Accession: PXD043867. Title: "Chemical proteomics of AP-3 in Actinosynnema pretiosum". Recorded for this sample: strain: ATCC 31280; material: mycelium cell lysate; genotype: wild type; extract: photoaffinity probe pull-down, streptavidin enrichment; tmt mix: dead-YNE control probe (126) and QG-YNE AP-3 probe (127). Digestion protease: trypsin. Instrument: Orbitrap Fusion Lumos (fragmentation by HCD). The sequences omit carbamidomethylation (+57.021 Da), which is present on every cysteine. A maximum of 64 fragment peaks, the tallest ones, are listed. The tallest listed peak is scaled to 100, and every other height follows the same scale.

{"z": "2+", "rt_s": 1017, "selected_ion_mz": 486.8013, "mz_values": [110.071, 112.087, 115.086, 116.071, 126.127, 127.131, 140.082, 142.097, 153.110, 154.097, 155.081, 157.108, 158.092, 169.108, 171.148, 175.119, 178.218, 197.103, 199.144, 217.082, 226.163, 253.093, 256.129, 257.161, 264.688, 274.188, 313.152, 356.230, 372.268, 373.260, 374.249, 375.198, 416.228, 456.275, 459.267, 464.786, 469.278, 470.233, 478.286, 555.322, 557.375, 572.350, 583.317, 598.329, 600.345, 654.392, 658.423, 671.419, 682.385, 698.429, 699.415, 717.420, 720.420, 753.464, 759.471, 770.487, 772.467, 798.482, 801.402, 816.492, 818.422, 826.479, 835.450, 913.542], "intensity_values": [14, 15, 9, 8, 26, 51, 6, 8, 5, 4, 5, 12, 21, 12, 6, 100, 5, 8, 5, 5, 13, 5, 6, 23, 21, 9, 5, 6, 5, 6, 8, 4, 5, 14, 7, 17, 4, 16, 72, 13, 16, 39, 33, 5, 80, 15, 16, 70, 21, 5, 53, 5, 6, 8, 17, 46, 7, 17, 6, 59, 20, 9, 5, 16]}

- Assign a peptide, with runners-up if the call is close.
  1. RGTTALVVR | near certain, 99%

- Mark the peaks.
  immonium R-NH3 = 112.087 | y1-H2O = 157.108 | y1-NH3 = 158.092 | internal VV-CO = 171.148 | y1 = 175.119 | b2-NH3 = 197.103 | internal VV = 199.144 | y2-NH3 = 257.161 | y2 = 274.188 | y3-NH3 = 356.230 | b4 = 416.228 | b5-NH3 = 470.233 | p-NH3 2+ = 478.286 | y5 = 557.375 | a6 = 572.350 | b6-NH3 = 583.317 | b6 = 600.345 | y6 = 658.423 | a7 = 671.419 | b7-NH3 = 682.385 | b7 = 699.415 | y7 = 759.471 | a8 = 770.487 | b8 = 798.482 | y8 = 816.492

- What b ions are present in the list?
  b4, b6, b7 and b8.

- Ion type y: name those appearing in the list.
  y1, y2, y5, y6, y7 and y8.

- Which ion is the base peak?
  The ion at m/z 175.119 is y1, corresponding to the last residue (R), charge 1+.